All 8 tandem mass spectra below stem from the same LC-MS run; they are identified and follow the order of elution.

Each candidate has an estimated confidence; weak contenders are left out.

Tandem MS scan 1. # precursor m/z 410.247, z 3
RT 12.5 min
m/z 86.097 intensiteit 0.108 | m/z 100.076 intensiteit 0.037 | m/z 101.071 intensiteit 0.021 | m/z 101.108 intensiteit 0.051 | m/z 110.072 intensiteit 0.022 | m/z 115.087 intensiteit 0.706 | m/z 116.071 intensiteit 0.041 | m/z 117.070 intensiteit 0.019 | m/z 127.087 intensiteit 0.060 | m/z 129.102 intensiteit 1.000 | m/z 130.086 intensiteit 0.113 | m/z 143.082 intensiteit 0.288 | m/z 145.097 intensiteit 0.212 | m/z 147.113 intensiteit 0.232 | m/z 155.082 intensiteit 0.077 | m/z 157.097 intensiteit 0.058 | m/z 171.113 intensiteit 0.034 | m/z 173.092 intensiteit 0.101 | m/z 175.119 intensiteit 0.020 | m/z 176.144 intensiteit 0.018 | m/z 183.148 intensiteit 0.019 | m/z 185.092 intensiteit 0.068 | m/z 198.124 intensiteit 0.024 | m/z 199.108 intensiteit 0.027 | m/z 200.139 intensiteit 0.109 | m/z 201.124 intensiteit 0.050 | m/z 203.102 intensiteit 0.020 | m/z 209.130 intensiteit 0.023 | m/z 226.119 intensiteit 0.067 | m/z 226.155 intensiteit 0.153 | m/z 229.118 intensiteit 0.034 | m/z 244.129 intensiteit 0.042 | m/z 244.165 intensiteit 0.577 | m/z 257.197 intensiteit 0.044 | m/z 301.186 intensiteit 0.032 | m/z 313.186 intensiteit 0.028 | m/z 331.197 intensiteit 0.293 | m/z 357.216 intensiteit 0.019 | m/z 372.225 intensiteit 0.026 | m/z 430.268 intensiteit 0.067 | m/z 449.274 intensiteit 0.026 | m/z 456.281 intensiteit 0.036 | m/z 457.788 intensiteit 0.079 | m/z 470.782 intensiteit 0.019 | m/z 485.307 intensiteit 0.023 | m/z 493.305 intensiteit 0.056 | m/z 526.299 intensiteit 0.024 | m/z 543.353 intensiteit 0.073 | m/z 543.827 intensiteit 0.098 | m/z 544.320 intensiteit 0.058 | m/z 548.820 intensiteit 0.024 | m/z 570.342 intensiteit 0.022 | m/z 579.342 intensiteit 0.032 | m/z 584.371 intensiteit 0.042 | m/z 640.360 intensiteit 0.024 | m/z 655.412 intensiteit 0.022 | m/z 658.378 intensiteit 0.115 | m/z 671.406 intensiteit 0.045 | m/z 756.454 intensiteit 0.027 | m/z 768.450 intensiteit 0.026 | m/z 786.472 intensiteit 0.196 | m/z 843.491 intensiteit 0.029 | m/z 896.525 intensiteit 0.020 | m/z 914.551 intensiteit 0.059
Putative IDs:
1. AATAKKDLVSPK (confidence 0.99)
Monoisotopic mass: 1227.7187 Da
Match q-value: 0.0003
Neutral mass: 1227.719 Da
Interpreted peaks: imm L/I = 86.097, imm K = 101.108, a(2) = 115.087, y(1)-H2O = 129.102, y(1)-NH3 = 130.086, b(2) = 143.082, AT-CO internal = 145.097, y(1) = 147.113, AT-H2O internal = 155.082, y(3)-H2O(2+) = 157.097, AT internal = 173.092, SP internal = 185.092, AK internal = 200.139, DL-CO internal = 201.124, b(3)-H2O = 226.119, y(2)-H2O = 226.155, DL internal = 229.118, b(3) = 244.129, y(2) = 244.165, KK internal = 257.197, TAK internal = 301.186, y(3)-H2O = 313.186, y(3) = 331.197, KDL internal = 357.216, KKD internal = 372.225, y(4) = 430.268, y(8)-NH3(2+) = 449.274, KDLV internal = 456.281, y(8)(2+) = 457.788, KKDL internal = 485.307, y(9)(2+) = 493.305, y(5) = 543.353, y(10)(2+) = 543.827, y(11)-H2O(2+) = 570.342, y(11)(2+) = 579.342, y(6)-H2O = 640.360, y(6) = 658.378, y(7) = 786.472

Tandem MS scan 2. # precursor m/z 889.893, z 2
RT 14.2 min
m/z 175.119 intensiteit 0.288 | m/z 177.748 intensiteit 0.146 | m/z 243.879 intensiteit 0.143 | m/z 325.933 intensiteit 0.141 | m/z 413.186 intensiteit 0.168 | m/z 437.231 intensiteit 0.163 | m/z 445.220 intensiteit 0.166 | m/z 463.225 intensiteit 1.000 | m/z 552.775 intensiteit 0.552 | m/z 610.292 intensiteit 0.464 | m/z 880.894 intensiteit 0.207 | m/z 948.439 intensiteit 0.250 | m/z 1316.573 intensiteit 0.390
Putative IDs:
1. VSEEDDRGELADSNSR (confidence 0.90)
Monoisotopic mass: 1777.7715 Da
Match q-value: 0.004
Protein: Dentin matrix acidic phosphoprotein 1 (Dmp1, P98193)
Protein positions: 252-267
Neutral mass: 1777.771 Da
Interpreted peaks: y(1) = 175.119, y(4)-H2O = 445.220, y(4) = 463.225, y(10)(2+) = 552.775, y(11)(2+) = 610.292, precursor-H2O(2+) = 880.894, y(9) = 948.439, b(12) = 1316.573

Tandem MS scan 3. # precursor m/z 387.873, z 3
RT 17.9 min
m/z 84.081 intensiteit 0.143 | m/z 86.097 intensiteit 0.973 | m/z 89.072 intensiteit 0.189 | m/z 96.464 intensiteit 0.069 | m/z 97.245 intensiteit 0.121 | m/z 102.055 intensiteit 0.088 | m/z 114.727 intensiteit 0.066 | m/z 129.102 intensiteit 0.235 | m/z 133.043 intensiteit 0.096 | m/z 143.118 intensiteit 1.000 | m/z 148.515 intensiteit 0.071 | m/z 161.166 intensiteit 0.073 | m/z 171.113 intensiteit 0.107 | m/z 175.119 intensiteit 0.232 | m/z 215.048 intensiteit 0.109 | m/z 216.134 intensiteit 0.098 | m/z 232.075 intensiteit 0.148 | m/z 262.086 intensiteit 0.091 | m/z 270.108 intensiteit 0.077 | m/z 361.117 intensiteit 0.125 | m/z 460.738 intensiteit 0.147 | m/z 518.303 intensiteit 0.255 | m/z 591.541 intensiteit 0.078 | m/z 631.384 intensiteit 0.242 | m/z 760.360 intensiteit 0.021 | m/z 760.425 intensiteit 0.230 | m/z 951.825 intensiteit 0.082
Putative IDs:
1. GIAC[Carbamidomethyl]EISKQR (confidence 0.99)
Monoisotopic mass: 1160.5972 Da
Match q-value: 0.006
Protein: Complement component C9 (C9, Q62930)
Protein positions: 545-554
Neutral mass: 1160.597 Da
Interpreted peaks: imm K-NH3 = 84.081, imm L/I = 86.097, imm E = 102.055, imm C(cam) = 133.043, a(2) = 143.118, b(2) = 171.113, y(1) = 175.119, SK internal = 216.134, AC[Carbamidomethyl] internal = 232.075, AC[Carbamidomethyl]E internal = 361.117, y(7)(2+) = 460.738, y(4) = 518.303, y(5) = 631.384, y(6) = 760.425

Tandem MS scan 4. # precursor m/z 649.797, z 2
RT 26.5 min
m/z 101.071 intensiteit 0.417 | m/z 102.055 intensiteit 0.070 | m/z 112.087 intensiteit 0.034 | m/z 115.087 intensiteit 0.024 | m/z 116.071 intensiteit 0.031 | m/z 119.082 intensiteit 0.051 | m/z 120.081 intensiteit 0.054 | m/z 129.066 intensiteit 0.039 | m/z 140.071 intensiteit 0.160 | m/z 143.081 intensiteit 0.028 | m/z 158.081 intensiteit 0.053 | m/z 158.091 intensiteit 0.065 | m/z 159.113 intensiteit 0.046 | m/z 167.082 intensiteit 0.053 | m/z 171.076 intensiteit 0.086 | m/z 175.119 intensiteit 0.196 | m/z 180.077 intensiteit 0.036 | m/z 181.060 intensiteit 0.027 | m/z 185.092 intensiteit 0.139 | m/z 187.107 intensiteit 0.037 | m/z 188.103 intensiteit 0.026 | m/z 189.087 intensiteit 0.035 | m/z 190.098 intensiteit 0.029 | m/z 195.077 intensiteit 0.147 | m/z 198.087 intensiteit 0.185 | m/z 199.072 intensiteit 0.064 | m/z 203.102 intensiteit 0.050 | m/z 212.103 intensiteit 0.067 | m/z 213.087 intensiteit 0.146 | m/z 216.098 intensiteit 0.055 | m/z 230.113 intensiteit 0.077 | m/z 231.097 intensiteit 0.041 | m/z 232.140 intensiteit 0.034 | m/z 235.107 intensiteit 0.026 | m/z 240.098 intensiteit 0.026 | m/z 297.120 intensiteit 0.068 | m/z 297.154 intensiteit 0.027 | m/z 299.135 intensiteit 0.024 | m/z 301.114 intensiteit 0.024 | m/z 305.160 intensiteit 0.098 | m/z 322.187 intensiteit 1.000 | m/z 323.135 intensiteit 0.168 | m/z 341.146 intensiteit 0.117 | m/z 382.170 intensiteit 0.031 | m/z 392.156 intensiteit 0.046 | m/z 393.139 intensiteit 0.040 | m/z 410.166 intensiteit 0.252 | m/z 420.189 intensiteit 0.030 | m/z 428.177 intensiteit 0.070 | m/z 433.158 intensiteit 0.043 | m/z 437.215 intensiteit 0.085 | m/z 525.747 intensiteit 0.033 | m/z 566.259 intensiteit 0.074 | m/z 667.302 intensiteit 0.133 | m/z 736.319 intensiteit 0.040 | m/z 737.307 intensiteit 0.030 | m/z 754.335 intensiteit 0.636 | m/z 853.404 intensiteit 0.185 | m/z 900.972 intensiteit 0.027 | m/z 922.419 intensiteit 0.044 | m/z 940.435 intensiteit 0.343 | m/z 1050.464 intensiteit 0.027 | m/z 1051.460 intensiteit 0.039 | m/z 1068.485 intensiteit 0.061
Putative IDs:
1. ETQSVSTEDFR (confidence 0.99)
Monoisotopic mass: 1297.5786 Da
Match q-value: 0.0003
Protein: Dentin matrix acidic phosphoprotein 1 (Dmp1, P98193)
Protein positions: 268-278
Neutral mass: 1297.579 Da
Interpreted peaks: imm Q = 101.071, a(1) = 102.055, imm R-NH3 = 112.087, imm F = 120.081, y(1)-NH3 = 158.091, SV-CO internal = 159.113, ST-H2O internal = 171.076, y(1) = 175.119, SV internal = 187.107, QS-CO internal = 188.103, ST internal = 189.087, QS-H2O internal = 198.087, a(2) = 203.102, TQ-H2O internal = 212.103, b(2)-H2O = 213.087, QS internal = 216.098, TQ internal = 230.113, b(2) = 231.097, y(2)-NH3 = 305.160, y(2) = 322.187, b(3)-H2O = 341.146, y(3)-NH3 = 420.189, b(4)-H2O = 428.177, STED internal = 433.158, y(3) = 437.215, y(9)-H2O(2+) = 525.747, y(4) = 566.259, y(5) = 667.302, y(6)-H2O = 736.319, y(6)-NH3 = 737.307, y(6) = 754.335, y(7) = 853.404, y(8)-H2O = 922.419, y(8) = 940.435, y(9)-NH3 = 1051.460, y(9) = 1068.485

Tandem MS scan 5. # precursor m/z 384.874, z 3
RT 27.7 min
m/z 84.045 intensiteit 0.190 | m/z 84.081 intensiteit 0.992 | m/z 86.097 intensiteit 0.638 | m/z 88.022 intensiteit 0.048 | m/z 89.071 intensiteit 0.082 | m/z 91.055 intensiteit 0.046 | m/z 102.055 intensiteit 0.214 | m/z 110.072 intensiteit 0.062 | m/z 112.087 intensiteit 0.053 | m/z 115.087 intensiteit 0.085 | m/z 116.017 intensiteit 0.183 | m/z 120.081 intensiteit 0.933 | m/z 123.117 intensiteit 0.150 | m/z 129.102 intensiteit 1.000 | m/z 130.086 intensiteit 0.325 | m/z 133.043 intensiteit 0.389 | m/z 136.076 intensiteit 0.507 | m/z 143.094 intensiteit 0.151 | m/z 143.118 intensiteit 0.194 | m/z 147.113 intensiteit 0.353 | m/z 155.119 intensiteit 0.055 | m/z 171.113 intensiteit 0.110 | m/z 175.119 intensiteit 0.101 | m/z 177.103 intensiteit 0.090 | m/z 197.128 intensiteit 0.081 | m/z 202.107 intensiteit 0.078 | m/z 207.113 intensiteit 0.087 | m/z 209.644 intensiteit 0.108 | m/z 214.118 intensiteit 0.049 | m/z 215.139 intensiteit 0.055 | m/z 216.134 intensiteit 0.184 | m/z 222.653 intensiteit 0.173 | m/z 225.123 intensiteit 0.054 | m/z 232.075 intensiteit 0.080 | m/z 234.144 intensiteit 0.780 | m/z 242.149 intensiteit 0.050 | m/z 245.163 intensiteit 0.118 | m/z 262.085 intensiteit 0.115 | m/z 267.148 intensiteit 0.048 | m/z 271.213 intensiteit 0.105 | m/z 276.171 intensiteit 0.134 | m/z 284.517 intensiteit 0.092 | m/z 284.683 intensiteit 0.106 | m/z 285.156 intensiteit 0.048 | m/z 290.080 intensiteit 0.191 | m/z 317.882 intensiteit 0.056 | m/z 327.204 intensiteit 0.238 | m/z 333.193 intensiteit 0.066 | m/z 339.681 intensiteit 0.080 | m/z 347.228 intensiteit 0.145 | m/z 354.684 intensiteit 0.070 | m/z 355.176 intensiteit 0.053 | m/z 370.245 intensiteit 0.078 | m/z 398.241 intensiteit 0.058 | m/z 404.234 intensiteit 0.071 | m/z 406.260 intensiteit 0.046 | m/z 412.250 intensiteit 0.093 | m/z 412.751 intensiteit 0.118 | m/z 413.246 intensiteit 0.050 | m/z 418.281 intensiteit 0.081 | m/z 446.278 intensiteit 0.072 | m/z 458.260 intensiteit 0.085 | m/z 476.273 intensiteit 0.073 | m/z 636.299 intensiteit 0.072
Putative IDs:
1. FKGIAC[Carbamidomethyl]EISK (confidence 0.99)
Monoisotopic mass: 1151.6009 Da
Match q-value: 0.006
Protein: Complement component C9 (C9, Q62930)
Protein positions: 543-552
Neutral mass: 1151.600 Da
Interpreted peaks: imm E-H2O = 84.045, imm K-NH3 = 84.081, imm L/I = 86.097, imm E = 102.055, imm F = 120.081, y(1)-H2O = 129.102, y(1)-NH3 = 130.086, imm C(cam) = 133.043, y(1) = 147.113, y(2)-H2O = 216.134, y(2) = 234.144, GIA internal = 242.149, b(2) = 276.171, b(3) = 333.193, y(3) = 347.228, KGIA internal = 370.245, a(4) = 418.281, b(4) = 446.278, y(4)-H2O = 458.260, y(4) = 476.273, y(5) = 636.299

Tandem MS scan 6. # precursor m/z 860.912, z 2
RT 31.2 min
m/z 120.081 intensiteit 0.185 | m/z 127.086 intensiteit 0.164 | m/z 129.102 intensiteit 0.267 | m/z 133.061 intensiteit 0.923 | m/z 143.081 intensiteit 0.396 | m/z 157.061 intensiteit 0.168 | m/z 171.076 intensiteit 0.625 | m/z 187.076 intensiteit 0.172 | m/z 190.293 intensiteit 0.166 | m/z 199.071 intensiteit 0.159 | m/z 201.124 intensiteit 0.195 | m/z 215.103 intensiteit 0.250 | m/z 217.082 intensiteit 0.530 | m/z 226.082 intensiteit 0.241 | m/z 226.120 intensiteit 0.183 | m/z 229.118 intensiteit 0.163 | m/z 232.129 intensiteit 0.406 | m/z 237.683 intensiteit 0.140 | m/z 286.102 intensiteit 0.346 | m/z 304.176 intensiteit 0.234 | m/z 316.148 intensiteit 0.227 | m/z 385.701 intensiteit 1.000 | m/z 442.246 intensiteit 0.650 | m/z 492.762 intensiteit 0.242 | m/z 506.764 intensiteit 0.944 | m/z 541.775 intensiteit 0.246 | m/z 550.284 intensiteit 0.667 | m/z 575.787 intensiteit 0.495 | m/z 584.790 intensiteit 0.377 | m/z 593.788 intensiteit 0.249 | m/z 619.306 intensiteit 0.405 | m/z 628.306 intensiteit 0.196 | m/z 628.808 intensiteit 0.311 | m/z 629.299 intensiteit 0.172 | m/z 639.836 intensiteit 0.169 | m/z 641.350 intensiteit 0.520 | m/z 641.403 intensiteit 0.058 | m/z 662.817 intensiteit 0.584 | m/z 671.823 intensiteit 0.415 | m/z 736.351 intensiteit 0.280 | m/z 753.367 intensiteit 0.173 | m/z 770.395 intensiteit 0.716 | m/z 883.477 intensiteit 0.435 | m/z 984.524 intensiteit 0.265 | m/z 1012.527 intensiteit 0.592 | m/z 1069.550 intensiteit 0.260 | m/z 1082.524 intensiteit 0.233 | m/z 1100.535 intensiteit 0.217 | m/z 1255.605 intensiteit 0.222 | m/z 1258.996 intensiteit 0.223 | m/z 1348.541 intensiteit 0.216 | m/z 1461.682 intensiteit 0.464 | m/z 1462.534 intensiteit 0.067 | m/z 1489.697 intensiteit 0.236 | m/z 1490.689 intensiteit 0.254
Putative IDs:
1. FRISHELESSSSEVN (confidence 0.99)
Monoisotopic mass: 1719.8064 Da
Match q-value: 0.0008
Protein: Osteopontin (Spp1, P08721)
Protein positions: 303-317
Neutral mass: 1719.809 Da
Interpreted peaks: imm F = 120.081, y(1) = 133.061, ES-H2O internal = 199.071, IS internal = 201.124, y(2)-NH3 = 215.103, ES internal = 217.082, EV internal = 229.118, y(2) = 232.129, b(2) = 304.176, SEV internal = 316.148, b(7)(2+) = 442.246, b(8)(2+) = 506.764, b(9)-NH3(2+) = 541.775, b(9)(2+) = 550.284, b(10)-H2O(2+) = 584.790, b(10)(2+) = 593.788, b(11)-H2O(2+) = 628.306, b(11)-NH3(2+) = 628.808, b(5) = 641.350, b(12)-H2O(2+) = 671.823, b(13)-H2O(2+) = 736.351, b(6)-NH3 = 753.367, b(6) = 770.395, b(7) = 883.477, a(8) = 984.524, b(8) = 1012.527, b(9)-NH3 = 1082.524, b(11)-H2O = 1255.605, b(13) = 1489.697, b(13) 13C = 1490.689

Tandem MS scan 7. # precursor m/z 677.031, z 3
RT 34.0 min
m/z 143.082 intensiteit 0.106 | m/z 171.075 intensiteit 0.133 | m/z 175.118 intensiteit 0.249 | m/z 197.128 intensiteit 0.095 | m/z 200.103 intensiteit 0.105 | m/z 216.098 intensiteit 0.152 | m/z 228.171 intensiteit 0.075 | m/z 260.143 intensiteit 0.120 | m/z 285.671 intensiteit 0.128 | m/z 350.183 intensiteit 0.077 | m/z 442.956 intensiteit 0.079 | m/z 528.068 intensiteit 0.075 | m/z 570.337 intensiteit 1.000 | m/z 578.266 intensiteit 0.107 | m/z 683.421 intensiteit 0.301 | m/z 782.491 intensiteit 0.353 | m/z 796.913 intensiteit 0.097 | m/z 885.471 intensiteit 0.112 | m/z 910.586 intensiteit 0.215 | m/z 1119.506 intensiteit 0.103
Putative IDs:
1. MKSQESDEAIKVIPVAQR (confidence 0.90)
Monoisotopic mass: 2028.0674 Da
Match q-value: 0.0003
Protein: Osteopontin (Spp1, P08721)
Protein positions: 178-195
Neutral mass: 2028.071 Da
Interpreted peaks: y(1) = 175.118, PV internal = 197.128, AQ internal = 200.103, SQ internal = 216.098, KV internal = 228.171, b(2) = 260.143, y(5)(2+) = 285.671, y(5) = 570.337, y(6) = 683.421, y(7) = 782.491, y(16)(2+) = 885.471, y(8) = 910.586, b(10) = 1119.506

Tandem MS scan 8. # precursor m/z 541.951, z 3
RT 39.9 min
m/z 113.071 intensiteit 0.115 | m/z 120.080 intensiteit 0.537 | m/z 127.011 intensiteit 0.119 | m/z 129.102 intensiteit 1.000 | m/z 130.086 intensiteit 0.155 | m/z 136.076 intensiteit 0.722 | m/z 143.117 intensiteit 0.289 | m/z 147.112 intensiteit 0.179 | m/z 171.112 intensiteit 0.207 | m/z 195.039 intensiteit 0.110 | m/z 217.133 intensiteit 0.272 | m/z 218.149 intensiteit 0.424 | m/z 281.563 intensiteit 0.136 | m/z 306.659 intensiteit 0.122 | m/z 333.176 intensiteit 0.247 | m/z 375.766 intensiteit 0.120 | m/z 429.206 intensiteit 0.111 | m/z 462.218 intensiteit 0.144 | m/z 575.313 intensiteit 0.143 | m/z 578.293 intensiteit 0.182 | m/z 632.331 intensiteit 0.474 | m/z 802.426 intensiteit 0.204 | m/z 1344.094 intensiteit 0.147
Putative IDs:
1. YKGTQPFGIGLEDAK (confidence 0.99)
Monoisotopic mass: 1622.8304 Da
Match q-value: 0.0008
Protein: Thrombospondin-2 (Thbs2, D4A2G6)
Protein positions: 626-640
Neutral mass: 1622.831 Da
Interpreted peaks: imm F = 120.080, y(1)-H2O = 129.102, y(1)-NH3 = 130.086, imm Y = 136.076, GI-CO internal = 143.117, y(1) = 147.112, GI internal = 171.112, y(2) = 218.149, y(3) = 333.176, y(4) = 462.218, b(5) = 578.293, y(6) = 632.331, y(8) = 802.426

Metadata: The sample originates from Rattus rattus. Bone decalcified in 10% formic acid; the insoluble pellet was extracted with guanidine hydrochloride, buffer-exchanged, reduced, alkylated, trypsin-digested and C18-desalted; nanoLC-MS/MS on a Q Exactive Plus with a top-10 DDA method. Conditions of this sample: material: limb bone; extract: acid-insoluble guanidine hydrochloride extract. Cleaved with trypsin.